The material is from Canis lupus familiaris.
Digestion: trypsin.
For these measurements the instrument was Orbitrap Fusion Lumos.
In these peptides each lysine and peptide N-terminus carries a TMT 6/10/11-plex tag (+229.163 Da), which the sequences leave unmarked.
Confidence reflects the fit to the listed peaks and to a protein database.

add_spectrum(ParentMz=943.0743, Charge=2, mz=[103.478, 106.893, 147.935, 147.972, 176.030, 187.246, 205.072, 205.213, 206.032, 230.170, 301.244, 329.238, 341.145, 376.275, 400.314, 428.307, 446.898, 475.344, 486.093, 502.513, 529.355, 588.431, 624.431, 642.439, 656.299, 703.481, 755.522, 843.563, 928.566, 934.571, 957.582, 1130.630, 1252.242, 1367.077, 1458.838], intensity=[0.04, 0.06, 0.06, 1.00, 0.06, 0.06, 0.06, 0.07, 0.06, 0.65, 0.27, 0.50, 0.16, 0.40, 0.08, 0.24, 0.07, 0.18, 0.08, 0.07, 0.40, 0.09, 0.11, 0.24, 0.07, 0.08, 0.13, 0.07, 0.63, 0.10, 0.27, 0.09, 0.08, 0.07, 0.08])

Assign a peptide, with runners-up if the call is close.
* VVTLLSDPENIVK, almost certain, 99%

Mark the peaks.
{"230.170": "cleaved tag", "301.244": "a1", "329.238": "b1", "341.145": "internal-PEN", "376.275": "y1", "400.314": "a2", "428.307": "b2", "475.344": "y2", "529.355": "b3", "588.431": "y3", "624.431": "b4-H2O", "642.439": "b4", "755.522": "b5", "928.566": "y6", "957.582": "b7", "1130.630": "y8"}

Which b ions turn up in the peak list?
b1, b2, b3, b4, b5 and b7.